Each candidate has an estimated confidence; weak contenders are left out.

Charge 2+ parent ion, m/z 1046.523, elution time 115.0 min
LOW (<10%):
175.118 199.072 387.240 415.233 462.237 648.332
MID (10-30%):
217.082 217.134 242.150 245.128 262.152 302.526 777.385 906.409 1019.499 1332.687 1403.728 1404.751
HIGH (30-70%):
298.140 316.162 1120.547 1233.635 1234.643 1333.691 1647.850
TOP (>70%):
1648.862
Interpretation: DTVEPFAVLTLEESVAESR (confident, 99%)
Formula: C91H146N22O34
Explained intensity: 53%
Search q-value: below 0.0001
Neutral mass: 2091.031 Da
Interpreted peaks: 175.12 y1, 262.15 y2, 462.24 y4, 648.33 y6, 777.39 y7, 906.41 y8, 1019.50 y9, 1120.55 y10, 1233.64 y11, 1332.69 y12, 1403.73 y13, 1647.85 y15, 217.08 b2, 245.13 y2-NH3, 199.07 b2-H2O, 298.14 b3-H2O, 415.23 internal PFAV

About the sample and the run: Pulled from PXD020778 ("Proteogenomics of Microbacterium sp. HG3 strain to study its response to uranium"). The sample analysed here came from Microbacterium sp. Sample details: strain: HG3. Digestion: trypsin. What were the spectra measured on? Q Exactive HF.